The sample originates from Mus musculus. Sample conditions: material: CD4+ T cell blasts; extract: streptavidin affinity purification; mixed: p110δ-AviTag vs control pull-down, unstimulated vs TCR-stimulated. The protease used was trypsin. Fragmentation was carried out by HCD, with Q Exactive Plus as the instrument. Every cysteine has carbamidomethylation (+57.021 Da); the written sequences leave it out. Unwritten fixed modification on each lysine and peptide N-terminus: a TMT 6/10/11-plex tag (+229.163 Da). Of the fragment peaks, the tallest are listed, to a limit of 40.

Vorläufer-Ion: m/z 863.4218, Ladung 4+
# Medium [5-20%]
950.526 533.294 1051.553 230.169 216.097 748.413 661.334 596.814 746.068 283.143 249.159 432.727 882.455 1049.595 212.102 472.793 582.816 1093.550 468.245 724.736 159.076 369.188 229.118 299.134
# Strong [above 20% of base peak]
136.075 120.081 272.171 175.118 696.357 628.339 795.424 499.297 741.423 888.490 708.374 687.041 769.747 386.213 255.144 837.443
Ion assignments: 175.118 [y1]; 272.171 [y2]; 386.213 [y3]; 499.297 [y4]; 628.339 [y5]; 741.423 [y6]; 888.490 [y7]; 1051.553 [y8]; 533.294 [b3]; 696.357 [b4]; 795.424 [b5]; 882.455 [b6]; 255.144 [y2-NH3]; 369.188 [y3-NH3]; 1093.550 [b9-H2O]; 159.076 [internal SA]; 212.102 [internal NP]; 216.097 [internal SQ]; 229.118 [internal VE]; 120.081 [F immonium]; 136.075 [Y immonium]; 230.169 [intact tag]
Candidate sequences:
1. M[+15.9949]VGYVSAGTVEYLYSQDGSFYFLELNPR: 0.90
Formula: C156[13C]4H233N34[15N]O48S
Precursor mass error: -3.2 ppm
Share of listed intensity explained: 69%
Cleavages seen: 12 of 27
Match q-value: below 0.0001
Protein: Acetyl-CoA carboxylase 1 (Acaca, Q5SWU9)
Location: 413-440
Protein's organism: Mus musculus
Neutral mass: 3449.658 Da
Residues whose order the peaks leave open: M1-G3, A7-F20